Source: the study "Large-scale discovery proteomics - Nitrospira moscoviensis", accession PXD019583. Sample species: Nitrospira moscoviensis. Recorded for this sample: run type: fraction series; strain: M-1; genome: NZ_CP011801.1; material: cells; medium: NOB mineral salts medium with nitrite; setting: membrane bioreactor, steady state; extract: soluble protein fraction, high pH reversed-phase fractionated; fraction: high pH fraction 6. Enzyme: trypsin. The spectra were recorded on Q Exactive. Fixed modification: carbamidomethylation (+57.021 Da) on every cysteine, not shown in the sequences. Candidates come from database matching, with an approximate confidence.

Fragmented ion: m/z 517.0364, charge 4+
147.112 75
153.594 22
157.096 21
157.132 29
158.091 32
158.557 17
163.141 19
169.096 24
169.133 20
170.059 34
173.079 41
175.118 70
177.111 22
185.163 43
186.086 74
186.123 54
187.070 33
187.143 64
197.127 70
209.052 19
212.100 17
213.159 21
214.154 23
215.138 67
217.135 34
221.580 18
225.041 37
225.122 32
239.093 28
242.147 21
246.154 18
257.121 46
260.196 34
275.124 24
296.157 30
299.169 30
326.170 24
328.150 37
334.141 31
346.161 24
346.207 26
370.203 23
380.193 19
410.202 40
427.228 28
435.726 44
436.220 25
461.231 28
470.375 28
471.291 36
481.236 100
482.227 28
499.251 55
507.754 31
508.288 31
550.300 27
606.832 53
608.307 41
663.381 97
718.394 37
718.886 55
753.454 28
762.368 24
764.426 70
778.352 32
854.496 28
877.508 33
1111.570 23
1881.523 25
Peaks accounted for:
| m/z | ion |
|---|---|
| 147.112 | y1 |
| 215.138 | a2 |
| 225.122 | b2-H2O |
| 257.121 | int(ANA) |
| 260.196 | y2 |
| 296.157 | b3-H2O |
| 299.169 | int(IAN) |
| 380.193 | int(EHI) |
| 410.202 | b4-H2O |
| 427.228 | int(NALQ) |
| 481.236 | b5-H2O |
| 482.227 | b5-NH3 |
| 499.251 | b5 |
| 508.288 | y4-H2O |
| 606.832 | y10(2+) |
| 663.381 | y11(2+) |
| 718.394 | y12-H2O(2+) |
| 718.886 | y12-NH3(2+) |
| 753.454 | y6 |
| 854.496 | y7 |
ID: EIANALQITEQTVKEHIK - 90%
Elemental formula: C90H153N25O30
Calculated monoisotopic mass: 2064.1215 Da
Precursor error: -2.4 ppm
Explained intensity: 37%
Cleavages seen: 7 of 17
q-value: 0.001
From protein: HTH luxR-type domain-containing protein (NITMOv2_3419, A0A0K2GFT1)
Taxon: Nitrospira moscoviensis
Precursor neutral mass: 2064.116 Da
Stretches of unproven order: E1-A5, L6-Q7, T9-Q11, V13-H16